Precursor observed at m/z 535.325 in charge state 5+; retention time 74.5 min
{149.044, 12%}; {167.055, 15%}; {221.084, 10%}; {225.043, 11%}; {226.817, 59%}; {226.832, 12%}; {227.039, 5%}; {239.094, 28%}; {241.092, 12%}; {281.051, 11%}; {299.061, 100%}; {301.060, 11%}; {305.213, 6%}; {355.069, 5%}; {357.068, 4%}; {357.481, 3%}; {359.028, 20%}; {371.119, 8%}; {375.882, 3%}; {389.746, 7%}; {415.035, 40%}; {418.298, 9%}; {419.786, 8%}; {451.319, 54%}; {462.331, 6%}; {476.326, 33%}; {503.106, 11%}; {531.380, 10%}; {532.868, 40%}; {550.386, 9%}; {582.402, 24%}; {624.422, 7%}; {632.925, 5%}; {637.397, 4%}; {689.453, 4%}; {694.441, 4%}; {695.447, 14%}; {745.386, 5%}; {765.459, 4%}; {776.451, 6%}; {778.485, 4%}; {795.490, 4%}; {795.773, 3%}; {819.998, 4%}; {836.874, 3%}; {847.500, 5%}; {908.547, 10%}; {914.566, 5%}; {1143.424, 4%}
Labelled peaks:
451.319 → y1 +K(+304.21)
550.386 → y2 +V
419.786 → b2 2+ +(+304.21)-K(+304.21)T
476.326 → b3 2+ +L
532.868 → b4 2+ +L
582.402 → b5 2+ +V
632.925 → b6 2+ +T
819.998 → b10 2+
305.213 → whole tag
Best match: (+304.21)-K(+304.21)TLLVTTGSEAVENAVK(+304.21)
Confidence in the match: confident
Modified residues: a TMTpro tag on the N-terminus, a TMTpro tag on K1 and a TMTpro tag on K17; Formula: C100[13C]21H209N23[15N]6O36; Bonds covered: 8 of 16; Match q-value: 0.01; Stretches of unproven order: K1-T2, T7-E10, A11-A15

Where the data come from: Protease used: trypsin. Instrument | Orbitrap Fusion Lumos.